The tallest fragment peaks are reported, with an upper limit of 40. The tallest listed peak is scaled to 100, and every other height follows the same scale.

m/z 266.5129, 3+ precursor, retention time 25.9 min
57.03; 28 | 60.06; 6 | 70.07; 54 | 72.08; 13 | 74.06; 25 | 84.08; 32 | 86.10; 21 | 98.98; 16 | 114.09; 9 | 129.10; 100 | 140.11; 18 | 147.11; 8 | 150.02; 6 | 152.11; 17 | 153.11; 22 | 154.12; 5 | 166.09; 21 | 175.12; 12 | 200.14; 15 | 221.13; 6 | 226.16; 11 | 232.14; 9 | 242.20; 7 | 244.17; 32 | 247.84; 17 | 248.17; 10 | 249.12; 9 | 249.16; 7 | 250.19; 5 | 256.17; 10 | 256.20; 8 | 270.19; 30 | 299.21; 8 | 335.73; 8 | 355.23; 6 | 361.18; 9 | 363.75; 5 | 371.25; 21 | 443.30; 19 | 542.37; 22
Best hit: AK[Propionyl]VAKPK - 85%
Mods: propionylation on K2; Elemental formula: C37H68N10O9; Theoretical neutral mass: 796.5171 Da; Error: -0.3 ppm; Cleavages seen: 5 of 6; Neutral mass: 796.517 Da
Ion assignments:
57.03; 28 [none] | 60.06; 6 [none] | 70.07; 54 [Imm-P] | 72.08; 13 [Imm-V] | 74.06; 25 [y1(2+)] | 84.08; 32 [Imm-K-NH3] | 86.10; 21 [none] | 98.98; 16 [none] | 114.09; 9 [none] | 129.10; 100 [y1-H2O] | 140.11; 18 [none] | 147.11; 8 [y1] | 150.02; 6 [none] | 152.11; 17 [none] | 153.11; 22 [none] | 154.12; 5 [none] | 166.09; 21 [none] | 175.12; 12 [none] | 200.14; 15 [none] | 221.13; 6 [none] | 226.16; 11 [y2-H2O] | 232.14; 9 [none] | 242.20; 7 [none] | 244.17; 32 [y2] | 247.84; 17 [none] | 248.17; 10 [none] | 249.12; 9 [none] | 249.16; 7 [none] | 250.19; 5 [none] | 256.17; 10 [b2] | 256.20; 8 [none] | 270.19; 30 [none] | 299.21; 8 [int(VAK)] | 335.73; 8 [none] | 355.23; 6 [b3] | 361.18; 9 [none] | 363.75; 5 [y6(2+)] | 371.25; 21 [none] | 443.30; 19 [y4] | 542.37; 22 [y5]

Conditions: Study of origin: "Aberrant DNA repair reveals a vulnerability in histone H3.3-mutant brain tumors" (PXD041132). Species sampled: Homo sapiens. The study asks how pediatric glioma histone H3.3 mutations (K27M, G34R, G34V) affect histone modifications alongside aberrant DNA repair. U2OS cells expressing SNAP-tagged wild-type or mutant H3.3 were extracted, and histone bands were profiled for post-translational modifications by label-free LC-MS/MS, with solvent blanks included. The sample: strain: U2OS; material: cells (histone gel bands from total extract). Proteins were digested with trypsin. Acquisition details: instrument Q Exactive HF, fragmentation HCD.